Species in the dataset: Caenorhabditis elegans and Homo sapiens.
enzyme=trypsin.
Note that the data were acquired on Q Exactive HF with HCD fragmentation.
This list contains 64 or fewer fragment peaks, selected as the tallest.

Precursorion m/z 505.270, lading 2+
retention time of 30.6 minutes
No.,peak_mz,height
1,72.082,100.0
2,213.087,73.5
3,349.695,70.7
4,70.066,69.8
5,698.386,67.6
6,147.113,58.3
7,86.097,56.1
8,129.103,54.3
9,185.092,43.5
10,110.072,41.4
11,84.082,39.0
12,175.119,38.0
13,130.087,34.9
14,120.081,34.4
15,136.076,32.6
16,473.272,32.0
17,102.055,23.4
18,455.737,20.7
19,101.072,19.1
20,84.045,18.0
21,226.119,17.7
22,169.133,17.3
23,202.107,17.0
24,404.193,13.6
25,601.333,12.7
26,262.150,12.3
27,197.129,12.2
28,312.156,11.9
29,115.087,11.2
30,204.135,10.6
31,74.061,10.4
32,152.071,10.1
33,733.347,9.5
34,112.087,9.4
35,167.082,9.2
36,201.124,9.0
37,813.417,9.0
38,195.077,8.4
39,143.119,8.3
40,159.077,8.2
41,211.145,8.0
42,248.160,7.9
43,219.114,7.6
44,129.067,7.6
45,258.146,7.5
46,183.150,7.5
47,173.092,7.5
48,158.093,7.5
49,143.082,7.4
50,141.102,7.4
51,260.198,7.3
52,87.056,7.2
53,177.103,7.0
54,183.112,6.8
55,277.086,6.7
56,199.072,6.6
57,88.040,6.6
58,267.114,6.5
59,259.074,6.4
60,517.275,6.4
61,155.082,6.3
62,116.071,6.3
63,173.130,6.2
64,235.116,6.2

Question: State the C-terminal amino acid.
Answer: Lysine, symbol K.

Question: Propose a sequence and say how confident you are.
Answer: VPDPGAPQTK (confident, 99%)

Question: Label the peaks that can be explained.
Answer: {"y1": 147.11, "y2": 248.16, "y4": 473.27, "y6": 601.33, "y7": 698.39, "y7 2+": 349.70, "y8": 813.42, "y9 2+": 455.74, "b2": 197.13, "b3": 312.16, "y1-H2O": 129.10, "y1-NH3": 130.09, "a2": 169.13, "int(PGA)": 226.12, "imm(P)": 70.07, "imm(V)": 72.08, "imm(T)": 74.06, "imm(Q-NH3)": 84.05, "imm(K-NH3)": 84.08, "imm(D)": 88.04, "imm(Q)": 101.07}

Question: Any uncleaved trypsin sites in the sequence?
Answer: No.

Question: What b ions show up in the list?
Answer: b2 and b3.

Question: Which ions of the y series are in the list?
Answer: y1, y2, y4, y6, y7, y8 and y9.

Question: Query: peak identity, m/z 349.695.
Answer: That's y7 2+ at m/z 349.695, in other words the last 7 residues (PGAPQTK), charge 2+.